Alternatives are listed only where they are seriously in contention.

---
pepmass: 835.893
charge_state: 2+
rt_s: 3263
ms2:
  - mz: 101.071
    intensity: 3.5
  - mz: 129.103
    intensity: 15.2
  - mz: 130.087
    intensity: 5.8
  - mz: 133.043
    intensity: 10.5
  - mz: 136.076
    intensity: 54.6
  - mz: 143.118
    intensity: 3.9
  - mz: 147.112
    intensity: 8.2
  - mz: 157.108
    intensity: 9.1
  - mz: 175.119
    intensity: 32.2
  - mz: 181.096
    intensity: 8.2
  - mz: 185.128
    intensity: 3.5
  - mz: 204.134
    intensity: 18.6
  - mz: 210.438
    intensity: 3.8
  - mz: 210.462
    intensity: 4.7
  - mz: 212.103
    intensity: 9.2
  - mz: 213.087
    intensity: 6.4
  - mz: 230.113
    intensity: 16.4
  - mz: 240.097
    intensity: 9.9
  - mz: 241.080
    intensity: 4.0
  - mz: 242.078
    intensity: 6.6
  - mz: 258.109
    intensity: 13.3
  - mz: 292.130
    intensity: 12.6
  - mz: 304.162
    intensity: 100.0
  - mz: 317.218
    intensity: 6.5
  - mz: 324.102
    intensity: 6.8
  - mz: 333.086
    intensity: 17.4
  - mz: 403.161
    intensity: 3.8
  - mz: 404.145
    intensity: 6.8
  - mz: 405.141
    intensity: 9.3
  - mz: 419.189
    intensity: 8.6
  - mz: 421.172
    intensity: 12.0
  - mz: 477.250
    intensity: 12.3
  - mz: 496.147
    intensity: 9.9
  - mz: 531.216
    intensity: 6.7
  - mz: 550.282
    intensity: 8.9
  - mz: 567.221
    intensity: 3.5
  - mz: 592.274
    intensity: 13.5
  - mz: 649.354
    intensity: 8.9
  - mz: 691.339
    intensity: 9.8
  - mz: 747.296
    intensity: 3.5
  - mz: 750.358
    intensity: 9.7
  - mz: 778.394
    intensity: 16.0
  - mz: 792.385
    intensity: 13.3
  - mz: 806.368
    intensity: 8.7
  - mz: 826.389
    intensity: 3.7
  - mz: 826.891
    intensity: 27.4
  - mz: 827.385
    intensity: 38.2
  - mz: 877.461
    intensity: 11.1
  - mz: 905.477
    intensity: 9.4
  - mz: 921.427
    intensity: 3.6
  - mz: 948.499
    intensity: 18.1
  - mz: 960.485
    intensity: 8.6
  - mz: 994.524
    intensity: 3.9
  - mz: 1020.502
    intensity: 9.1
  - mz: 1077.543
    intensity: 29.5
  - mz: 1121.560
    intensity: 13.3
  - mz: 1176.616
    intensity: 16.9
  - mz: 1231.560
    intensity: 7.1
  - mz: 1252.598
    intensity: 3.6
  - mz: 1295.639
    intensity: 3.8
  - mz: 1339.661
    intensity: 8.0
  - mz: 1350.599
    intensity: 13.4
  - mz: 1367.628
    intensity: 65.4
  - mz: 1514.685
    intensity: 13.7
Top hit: RPGEYFPIYEDER 0.99
PTMs: none
Calculated mass: 1669.7736 Da
Intensity explained: 47%
Backbone bonds with an ion: 7 of 12
Species: Clostridioides difficile
Measured neutral mass: 1669.771 Da
Stretches of unproven order: P2-E4, Y5-F6, P7-I8, Y9-E10
Peak assignments: 136.08 is Y immonium, 157.11 is y1-18, 175.12 is y1, 304.16 is y2, 419.19 is y3, 750.36 is b6, 806.37 is y6-18, 826.89 is precursor-18^2+, 827.39 is precursor-17^2+, 921.43 is y7, 960.49 is b8, 1231.56 is y9, 1252.60 is b10, 1350.60 is b11-17, 1367.63 is b11, 1514.69 is y12

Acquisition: The sample was sourced from Clostridioides difficile 630. Sample conditions: strain: 630; material: spores; extract: total spore proteins, urea 8 M. Digestion of the proteins employed trypsin. Setup: Q Exactive HF, HCD.